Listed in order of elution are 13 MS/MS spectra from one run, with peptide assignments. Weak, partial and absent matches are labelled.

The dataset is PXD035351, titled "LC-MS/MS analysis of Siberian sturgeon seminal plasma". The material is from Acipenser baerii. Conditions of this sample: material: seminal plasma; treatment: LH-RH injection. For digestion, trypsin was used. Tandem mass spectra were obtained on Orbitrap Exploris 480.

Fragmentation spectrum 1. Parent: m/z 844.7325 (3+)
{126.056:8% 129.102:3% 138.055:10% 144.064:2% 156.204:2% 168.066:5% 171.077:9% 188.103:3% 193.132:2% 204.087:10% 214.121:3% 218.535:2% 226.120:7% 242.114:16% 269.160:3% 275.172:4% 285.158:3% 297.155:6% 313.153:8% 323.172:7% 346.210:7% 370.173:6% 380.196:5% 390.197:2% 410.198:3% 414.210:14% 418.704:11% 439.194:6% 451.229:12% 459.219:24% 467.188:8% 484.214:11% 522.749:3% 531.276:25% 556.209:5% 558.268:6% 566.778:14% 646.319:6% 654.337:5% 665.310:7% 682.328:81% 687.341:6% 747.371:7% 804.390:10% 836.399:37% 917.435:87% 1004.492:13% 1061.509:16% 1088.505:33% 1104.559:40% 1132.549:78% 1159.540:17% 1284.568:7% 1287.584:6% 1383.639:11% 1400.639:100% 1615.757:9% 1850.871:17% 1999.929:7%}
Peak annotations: -
Best hit: not identified
Measured neutral mass: 2531.176 Da

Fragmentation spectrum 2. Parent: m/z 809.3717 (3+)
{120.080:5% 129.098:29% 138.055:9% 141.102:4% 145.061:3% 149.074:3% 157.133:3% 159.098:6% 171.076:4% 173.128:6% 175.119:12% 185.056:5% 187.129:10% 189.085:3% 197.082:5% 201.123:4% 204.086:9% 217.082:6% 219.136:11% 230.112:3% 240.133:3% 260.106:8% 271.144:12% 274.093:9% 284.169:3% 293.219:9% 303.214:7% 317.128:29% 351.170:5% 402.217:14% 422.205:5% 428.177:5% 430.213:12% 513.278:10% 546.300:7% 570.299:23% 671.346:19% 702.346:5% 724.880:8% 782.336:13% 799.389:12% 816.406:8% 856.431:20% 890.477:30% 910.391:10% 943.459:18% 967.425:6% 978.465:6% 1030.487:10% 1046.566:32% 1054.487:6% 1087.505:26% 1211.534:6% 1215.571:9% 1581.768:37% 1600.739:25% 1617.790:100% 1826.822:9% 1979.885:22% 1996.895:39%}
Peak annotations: 175.12: y1; 513.28: y5; 570.30: y6; 671.35: y7; 856.43: y9; 943.46: y10; 1030.49: y11; 1087.51: y12; 1215.57: y13; 1826.82: y20; 1996.90: y22; 260.11: b2; 317.13: b3; 430.21: b4; 1211.53: b13; 1979.89: y22-NH3; 402.22: a4
Best hit: MQGLP[Oxidation]GPSGPSGEQGSSGQTGPSGPR [highly likely]
Mods: oxidation on P5 | Monoisotopic mass: 2425.0928 Da | Measured neutral mass: 2425.093 Da | Specificity: one end was not made by the enzyme | Order not shown by the fragments: M1-Q2, P5-G6, P7-E13, G18-Q19, P22-P25

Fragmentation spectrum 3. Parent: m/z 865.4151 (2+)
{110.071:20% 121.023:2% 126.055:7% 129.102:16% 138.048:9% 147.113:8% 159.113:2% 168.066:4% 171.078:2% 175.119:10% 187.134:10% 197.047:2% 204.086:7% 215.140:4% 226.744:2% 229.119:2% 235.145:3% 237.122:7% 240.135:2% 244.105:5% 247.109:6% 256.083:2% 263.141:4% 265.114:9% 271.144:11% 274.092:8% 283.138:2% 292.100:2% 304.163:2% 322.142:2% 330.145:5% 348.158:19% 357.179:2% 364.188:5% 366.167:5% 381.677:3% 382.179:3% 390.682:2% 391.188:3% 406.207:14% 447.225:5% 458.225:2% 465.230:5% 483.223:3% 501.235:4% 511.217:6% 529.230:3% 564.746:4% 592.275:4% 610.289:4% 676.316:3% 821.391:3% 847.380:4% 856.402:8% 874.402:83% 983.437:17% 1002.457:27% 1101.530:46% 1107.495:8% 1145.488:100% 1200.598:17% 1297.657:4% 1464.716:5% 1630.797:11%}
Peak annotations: 175.12: y1; 406.21: y4; 592.28: y6; 874.40: y9; 1002.46: y10; 1101.53: y11; 1200.60: y12; 1464.72: y14; 366.17: b3; 529.23: b4; 247.11: b2-H2O; 348.16: b3-H2O; 511.22: b4-H2O; 610.29: b5-H2O; 237.12: a2; 501.24: a4; 856.40: prec-NH3++; 235.15: internal-YV-CO; 263.14: internal-YV; 364.19: internal-TYV
Best hit: YTTYVVQPGQADSGSR at M+1 [almost certain]
Mods: none | Monoisotopic mass: 1727.8115 Da | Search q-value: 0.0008 | Measured neutral mass: 1728.816 Da (M+1 peak) | Order not shown by the fragments: Y1-T2, P8-Q10, A11-D12, S13-S15

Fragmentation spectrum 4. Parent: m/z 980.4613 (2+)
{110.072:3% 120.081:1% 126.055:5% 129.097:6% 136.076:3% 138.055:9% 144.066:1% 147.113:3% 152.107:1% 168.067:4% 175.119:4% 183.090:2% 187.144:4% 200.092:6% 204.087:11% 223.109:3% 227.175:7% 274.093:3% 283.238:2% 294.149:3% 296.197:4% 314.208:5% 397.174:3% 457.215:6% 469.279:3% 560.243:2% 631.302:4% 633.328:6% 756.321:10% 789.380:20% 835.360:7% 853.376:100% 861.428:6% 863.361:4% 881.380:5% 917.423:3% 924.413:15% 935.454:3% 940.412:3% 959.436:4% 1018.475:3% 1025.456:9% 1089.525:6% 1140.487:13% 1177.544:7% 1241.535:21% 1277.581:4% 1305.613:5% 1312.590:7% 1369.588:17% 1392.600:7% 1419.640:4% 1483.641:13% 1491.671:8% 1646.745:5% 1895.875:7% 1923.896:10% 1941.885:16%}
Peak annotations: 147.11: y1; 294.15: y2; 633.33: y5; 1277.58: y12; 1392.60: y13; 1491.67: y14; 469.28: b5
Best hit: AQIGVVDGDNEAASPELM[Oxidation]K [more likely than not]
Measured neutral mass: 1958.908 Da

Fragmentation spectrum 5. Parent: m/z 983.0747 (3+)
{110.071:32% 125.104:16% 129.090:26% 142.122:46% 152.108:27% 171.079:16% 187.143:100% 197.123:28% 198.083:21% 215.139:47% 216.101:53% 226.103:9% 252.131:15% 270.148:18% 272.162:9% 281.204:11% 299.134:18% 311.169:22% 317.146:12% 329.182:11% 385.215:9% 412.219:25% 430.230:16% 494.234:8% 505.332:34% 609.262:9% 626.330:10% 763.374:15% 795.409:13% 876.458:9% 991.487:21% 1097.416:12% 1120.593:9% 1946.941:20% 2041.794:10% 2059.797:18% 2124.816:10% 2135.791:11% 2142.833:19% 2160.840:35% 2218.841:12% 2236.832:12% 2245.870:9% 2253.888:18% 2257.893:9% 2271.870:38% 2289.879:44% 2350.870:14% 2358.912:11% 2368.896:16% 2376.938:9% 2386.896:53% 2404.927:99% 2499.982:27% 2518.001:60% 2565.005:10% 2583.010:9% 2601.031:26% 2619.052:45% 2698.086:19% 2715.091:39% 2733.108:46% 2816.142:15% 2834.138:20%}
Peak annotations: -
Best hit: unidentified
Measured neutral mass: 2946.202 Da

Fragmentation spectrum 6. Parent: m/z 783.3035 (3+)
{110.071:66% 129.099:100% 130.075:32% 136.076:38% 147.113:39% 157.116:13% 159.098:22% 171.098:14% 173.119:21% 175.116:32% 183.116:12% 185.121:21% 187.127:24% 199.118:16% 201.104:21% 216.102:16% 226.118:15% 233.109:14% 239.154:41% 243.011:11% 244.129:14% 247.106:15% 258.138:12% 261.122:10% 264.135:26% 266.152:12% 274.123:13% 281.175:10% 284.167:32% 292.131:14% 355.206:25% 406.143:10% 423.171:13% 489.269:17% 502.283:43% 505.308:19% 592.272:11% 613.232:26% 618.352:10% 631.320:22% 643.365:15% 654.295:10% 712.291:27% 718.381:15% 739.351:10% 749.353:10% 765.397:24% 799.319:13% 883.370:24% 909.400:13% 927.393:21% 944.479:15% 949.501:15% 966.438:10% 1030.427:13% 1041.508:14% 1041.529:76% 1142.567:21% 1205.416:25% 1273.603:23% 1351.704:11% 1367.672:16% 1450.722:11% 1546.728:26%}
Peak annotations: 147.11: y1; 284.17: y2; 355.21: y3; 502.28: y4; 631.32: y5; 613.23: b6; 712.29: b7; 799.32: b8; 927.39: b9; 1205.42: b11; 110.07: Imm-H
Best hit: DTHSGDVSQC[Methylthio]ELM[Oxidation]TC[Methylthio]EFAHK at M+2 [almost certain]
Mods: methylthio (MMTS) blocking on C10, oxidation on M13 and methylthio (MMTS) blocking on C15 | Monoisotopic mass: 2344.8891 Da | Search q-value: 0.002 | Measured neutral mass: 2346.889 Da (M+2 peak) | Order not shown by the fragments: D1-D6, C10-E11, L12-C15

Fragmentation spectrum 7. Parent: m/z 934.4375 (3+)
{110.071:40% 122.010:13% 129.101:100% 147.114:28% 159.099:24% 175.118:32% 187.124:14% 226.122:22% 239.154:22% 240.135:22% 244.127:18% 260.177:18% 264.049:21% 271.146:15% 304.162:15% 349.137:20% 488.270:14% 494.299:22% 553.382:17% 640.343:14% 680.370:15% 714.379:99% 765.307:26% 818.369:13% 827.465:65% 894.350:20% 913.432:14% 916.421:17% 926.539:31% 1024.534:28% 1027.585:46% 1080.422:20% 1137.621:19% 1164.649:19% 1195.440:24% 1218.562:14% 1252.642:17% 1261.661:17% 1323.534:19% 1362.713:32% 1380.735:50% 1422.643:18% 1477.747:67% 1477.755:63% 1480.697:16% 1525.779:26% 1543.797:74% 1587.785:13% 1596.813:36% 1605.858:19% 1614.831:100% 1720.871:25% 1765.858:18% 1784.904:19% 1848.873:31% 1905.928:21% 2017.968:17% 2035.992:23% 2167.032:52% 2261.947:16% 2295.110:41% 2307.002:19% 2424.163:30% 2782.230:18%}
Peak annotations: 147.11: y1; 494.30: y4; 680.37: y6; 1024.53: y9; 1137.62: y10; 1252.64: y11; 1477.76: y13; 1605.86: y14; 1720.87: y15; 2035.99: y18; 2167.03: y19; 2295.11: y20; 2424.16: y21; 264.05: b3; 765.31: b7; 894.35: b8; 1080.42: b10; 1195.44: b11; 1323.53: b12; 2307.00: b21; 129.10: y1-H2O; 1362.71: y12-H2O; 2017.97: y18-H2O
Best hit: GGC[Methylthio]IEKMEADDKPQDLSEKADSFIK at M+1 [almost certain]
Mods: methylthio (MMTS) blocking on C3 | Monoisotopic mass: 2799.2765 Da | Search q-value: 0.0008 | Measured neutral mass: 2800.291 Da (M+1 peak) | Order not shown by the fragments: G1-C3, A9-D10, P13-Q14, S17-K19, A20-D21, S22-I24

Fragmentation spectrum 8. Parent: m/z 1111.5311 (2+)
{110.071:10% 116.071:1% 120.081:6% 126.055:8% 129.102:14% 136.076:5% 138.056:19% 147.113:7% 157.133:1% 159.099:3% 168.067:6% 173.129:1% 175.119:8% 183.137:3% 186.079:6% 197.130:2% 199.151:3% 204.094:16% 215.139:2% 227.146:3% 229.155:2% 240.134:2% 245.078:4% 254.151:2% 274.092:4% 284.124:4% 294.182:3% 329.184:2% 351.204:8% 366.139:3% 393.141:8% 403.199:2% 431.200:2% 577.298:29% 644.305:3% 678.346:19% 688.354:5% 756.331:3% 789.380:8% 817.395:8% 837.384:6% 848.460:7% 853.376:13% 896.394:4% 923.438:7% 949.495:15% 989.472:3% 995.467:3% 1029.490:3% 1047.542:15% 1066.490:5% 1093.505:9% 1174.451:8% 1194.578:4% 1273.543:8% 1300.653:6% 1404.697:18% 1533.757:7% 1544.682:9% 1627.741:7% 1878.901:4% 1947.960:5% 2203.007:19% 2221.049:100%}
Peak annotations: 147.11: y1; 294.18: y2; 351.20: y3; 577.30: y5; 678.35: y6; 848.46: y8; 949.50: y9; 1300.65: y12; 1273.54: b11; 129.10: y1-H2O; 431.20: b4-H2O; 1627.74: b15-H2O; 284.12: internal-PEG; 110.07: Imm-H; 120.08: Imm-F
Best hit: [Delta:H(2)C(2)]-DAVHNPIC[Methylthio]DHVTAVTPEGFK [less likely]
Measured neutral mass: 2221.048 Da

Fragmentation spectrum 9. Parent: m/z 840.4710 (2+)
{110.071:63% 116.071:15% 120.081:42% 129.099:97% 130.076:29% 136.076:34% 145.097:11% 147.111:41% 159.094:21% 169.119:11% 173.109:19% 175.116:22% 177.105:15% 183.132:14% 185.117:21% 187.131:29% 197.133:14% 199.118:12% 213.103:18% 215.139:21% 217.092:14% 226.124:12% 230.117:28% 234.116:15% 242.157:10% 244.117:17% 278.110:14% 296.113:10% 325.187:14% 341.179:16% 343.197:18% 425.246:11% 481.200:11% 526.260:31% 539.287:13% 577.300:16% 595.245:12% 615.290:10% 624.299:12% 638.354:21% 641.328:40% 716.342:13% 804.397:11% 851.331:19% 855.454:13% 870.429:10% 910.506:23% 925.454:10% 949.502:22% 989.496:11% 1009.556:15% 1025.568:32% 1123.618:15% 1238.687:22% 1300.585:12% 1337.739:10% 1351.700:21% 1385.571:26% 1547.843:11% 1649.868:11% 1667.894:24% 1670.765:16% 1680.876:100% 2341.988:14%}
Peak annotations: 116.07: y1; 641.33: y6; 855.45: y8; 1025.57: y10; 1238.69: y12; 1337.74: y13; 230.12: b2; 343.20: b3; 526.26: y5-H2O; 624.30: y6-NH3; 325.19: b3-H2O; 425.25: b4-NH3; 539.29: b5-NH3; 638.35: b6-NH3; 1547.84: b15-NH3
Best hit: QTLVNVGLTLPDKANP [highly likely]
Mods: none | Monoisotopic mass: 1678.9254 Da | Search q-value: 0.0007 | Measured neutral mass: 1678.927 Da | Specificity: one end was not made by the enzyme | Order not shown by the fragments: Q1-T2, N5-V6, G7-L8, T9-L10, P11-N15

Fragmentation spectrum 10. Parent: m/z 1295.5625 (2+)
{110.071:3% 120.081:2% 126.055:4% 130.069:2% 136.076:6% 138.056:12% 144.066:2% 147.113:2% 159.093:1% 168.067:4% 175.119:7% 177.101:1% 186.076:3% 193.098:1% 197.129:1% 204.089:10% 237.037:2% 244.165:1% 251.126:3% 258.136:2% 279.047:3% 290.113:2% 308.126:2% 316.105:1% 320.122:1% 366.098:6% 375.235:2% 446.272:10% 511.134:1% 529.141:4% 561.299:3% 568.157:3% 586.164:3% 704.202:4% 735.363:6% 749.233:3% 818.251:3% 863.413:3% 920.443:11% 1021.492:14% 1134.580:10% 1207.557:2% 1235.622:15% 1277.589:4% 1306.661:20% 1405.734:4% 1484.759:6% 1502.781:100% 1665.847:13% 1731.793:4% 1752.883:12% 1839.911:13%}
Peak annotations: 175.12: y1; 375.24: y3; 446.27: y4; 561.30: y5; 735.36: y7; 920.44: y9; 1021.49: y10; 1134.58: y11; 1235.62: y12; 1306.66: y13; 1405.73: y14; 1502.78: y15; 1665.85: y16; 1752.88: y17; 1839.91: y18; 308.13: b3; 586.16: b5; 749.23: b6; 1484.76: y15-H2O; 290.11: b3-H2O; 568.16: b5-H2O; 818.25: b7-H2O; 193.10: a2; 197.13: internal-PV; 237.04: internal-SC[Methylthio]; 279.05: internal-C[Methylthio]E; 529.14: internal-YSC[Methylthio]E; 136.08: Imm-Y
Best hit: GYSC[Methylthio]EYSSYPVATLTGQSSDASIR at M+2 [almost certain]
Mods: methylthio (MMTS) blocking on C4 | Monoisotopic mass: 2587.1207 Da | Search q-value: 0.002 | Measured neutral mass: 2589.110 Da (M+2 peak) | Order not shown by the fragments: G1-S3, C4-E5, G16-Q17, S22-I23

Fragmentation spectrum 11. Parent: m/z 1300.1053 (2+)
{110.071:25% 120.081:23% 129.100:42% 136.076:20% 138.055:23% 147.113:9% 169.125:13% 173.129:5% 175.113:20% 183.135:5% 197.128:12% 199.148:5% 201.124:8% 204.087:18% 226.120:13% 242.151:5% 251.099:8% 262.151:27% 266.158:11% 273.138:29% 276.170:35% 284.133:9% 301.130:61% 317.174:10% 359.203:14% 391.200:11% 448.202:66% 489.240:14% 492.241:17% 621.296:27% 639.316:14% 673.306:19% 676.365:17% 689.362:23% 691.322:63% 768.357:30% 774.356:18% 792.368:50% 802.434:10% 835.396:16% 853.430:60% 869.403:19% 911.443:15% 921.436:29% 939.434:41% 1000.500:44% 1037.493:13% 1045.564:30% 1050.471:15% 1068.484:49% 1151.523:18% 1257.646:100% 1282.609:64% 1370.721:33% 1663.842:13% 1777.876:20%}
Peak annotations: 489.24: y4; 689.36: y6; 802.43: y7; 1045.56: y10; 1257.65: y12; 1370.72: y13; 1777.88: y16; 201.12: b2; 173.13: a2; 136.08: Imm-Y
Best hit: LSADEC[Methylthio]GVDYELPDGSVISLGQER at M+1 [highly likely]
Mods: methylthio (MMTS) blocking on C6 | Monoisotopic mass: 2597.1625 Da | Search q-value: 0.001 | Measured neutral mass: 2598.196 Da (M+1 peak) | Order not shown by the fragments: L1-S2, A3-V8, D9-E11, P13-D14, G15-V17, S19-L20, G21-R24

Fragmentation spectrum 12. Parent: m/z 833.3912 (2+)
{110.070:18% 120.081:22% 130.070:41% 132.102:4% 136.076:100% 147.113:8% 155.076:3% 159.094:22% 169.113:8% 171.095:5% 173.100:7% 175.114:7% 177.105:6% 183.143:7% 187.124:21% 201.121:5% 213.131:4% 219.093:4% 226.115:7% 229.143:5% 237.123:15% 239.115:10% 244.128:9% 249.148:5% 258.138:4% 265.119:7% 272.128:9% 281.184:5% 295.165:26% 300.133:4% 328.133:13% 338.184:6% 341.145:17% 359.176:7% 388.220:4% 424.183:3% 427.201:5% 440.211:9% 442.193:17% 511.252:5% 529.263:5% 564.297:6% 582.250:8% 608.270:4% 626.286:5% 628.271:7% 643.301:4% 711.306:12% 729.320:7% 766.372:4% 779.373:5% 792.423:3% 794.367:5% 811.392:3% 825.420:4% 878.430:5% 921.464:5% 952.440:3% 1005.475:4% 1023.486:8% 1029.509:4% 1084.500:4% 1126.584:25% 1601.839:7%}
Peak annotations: 132.10: y1; 295.17: y2; 1023.49: y9; 272.13: b3; 529.26: b6; 643.30: b7; 811.39: b9; 1084.50: b12; 1005.48: y9-H2O; 341.15: b4-H2O; 440.21: b5-H2O; 511.25: b6-H2O; 626.29: b7-NH3; 794.37: b9-NH3; 952.44: b11-NH3; 244.13: a3; 442.19: internal-PAGTD; 628.27: internal-PAGTDW; 136.08: Imm-Y; 159.09: Imm-W
Best hit: DGVSVANPAGTDWTYL [highly likely]
Mods: none | Monoisotopic mass: 1664.7682 Da | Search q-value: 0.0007 | Measured neutral mass: 1664.768 Da | Specificity: one end was not made by the enzyme | Order not shown by the fragments: D1-V3, S4-A6, P8-A9, G10-D12, W13-T14

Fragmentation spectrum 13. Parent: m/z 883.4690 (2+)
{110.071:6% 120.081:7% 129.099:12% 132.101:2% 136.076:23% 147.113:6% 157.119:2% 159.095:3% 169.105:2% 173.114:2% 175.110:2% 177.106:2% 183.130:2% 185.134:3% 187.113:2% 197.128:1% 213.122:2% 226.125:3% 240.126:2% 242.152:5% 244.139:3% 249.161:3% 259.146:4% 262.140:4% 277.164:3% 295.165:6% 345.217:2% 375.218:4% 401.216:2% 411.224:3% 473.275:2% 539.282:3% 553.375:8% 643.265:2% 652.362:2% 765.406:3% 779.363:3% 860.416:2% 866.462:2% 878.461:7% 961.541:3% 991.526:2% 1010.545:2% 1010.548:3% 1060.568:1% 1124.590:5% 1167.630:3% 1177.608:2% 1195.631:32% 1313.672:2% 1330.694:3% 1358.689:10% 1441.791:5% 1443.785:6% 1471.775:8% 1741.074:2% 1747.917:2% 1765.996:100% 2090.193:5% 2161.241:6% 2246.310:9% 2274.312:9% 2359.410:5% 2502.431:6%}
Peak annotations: 132.10: y1; 295.17: y2; 553.38: b5; 1010.55: b9; 1124.59: b10; 1195.63: b11; 1358.69: b12; 1471.78: b13; 1177.61: b11-H2O; 1167.63: a11; 1330.69: a12; 1443.79: a13; 136.08: Imm-Y
Best hit: RLVLAPDNMNAYLYL [almost certain]
Mods: none | Monoisotopic mass: 1764.9233 Da | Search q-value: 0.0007 | Measured neutral mass: 1764.923 Da | Specificity: one end was not made by the enzyme | Order not shown by the fragments: R1-A5, P6-M9